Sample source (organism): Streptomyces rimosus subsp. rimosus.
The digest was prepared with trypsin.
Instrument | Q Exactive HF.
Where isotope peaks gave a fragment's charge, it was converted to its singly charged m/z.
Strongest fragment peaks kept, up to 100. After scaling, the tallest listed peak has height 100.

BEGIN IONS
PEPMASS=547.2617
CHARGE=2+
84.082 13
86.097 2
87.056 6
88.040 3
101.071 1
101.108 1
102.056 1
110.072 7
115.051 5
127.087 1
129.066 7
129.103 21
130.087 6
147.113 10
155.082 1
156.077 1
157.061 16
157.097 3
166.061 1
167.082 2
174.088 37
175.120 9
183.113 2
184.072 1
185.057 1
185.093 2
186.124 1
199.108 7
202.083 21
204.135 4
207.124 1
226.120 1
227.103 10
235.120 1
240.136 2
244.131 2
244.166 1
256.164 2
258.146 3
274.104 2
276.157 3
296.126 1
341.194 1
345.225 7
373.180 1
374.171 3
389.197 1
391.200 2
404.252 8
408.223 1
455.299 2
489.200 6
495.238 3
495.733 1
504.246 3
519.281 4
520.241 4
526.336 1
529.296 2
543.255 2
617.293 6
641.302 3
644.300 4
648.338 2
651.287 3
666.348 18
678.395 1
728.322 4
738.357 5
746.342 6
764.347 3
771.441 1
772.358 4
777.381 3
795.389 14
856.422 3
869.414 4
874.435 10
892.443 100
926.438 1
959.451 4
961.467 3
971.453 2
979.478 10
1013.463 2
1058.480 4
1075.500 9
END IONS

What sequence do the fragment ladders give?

Precursor: m/z 547.2617; charge: 2+; neutral mass: 1092.509 Da.

y series (read from the C-terminus; start 19.018, water plus a proton):
y1 147.113: +128.095 = K
y2 276.157: +129.044 = E
y3 404.252: +128.095 = K
y4 519.281: +115.029 = D
y5 666.348: +147.067 = F
y6 795.389: +129.041 = E
y7 892.443: +97.054 = P
y8 979.478: +87.035 = S
Delta (MH+ - last y): 114.04 = N

Peptide match NSPEFDKEK; calc. mass 1092.509 Da.

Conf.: secure, 99%
Ions assigned:
m/z 84.08: imm(K-NH3)
m/z 87.06: a1
m/z 88.04: imm(D)
m/z 101.11: imm(K)
m/z 102.06: imm(E)
m/z 129.10: y1-H2O
m/z 130.09: y1-NH3
m/z 147.11: y1
m/z 157.10: int(SP-CO)
m/z 167.08: int(SP-H2O)
m/z 174.09: a2
m/z 184.07: b2-H2O
m/z 185.06: b2-NH3
m/z 185.09: int(SP)
m/z 199.11: int(PE-CO)
m/z 202.08: b2
m/z 227.10: int(PE)
m/z 244.13: int(DK)
m/z 258.15: y2-H2O
m/z 276.16: y2
m/z 374.17: int(PEF)
m/z 389.20: y6-H2O²⁺
m/z 391.20: int(FDK)
m/z 404.25: y3
m/z 489.20: int(PEFD)
m/z 519.28: y4
m/z 520.24: int(EFDK)
m/z 617.29: int(PEFDK)
m/z 648.34: y5-H2O
m/z 666.35: y5
m/z 746.34: int(PEFDKE)
m/z 777.38: y6-H2O
m/z 795.39: y6
m/z 874.44: y7-H2O
m/z 892.44: y7
m/z 961.47: y8-H2O
m/z 979.48: y8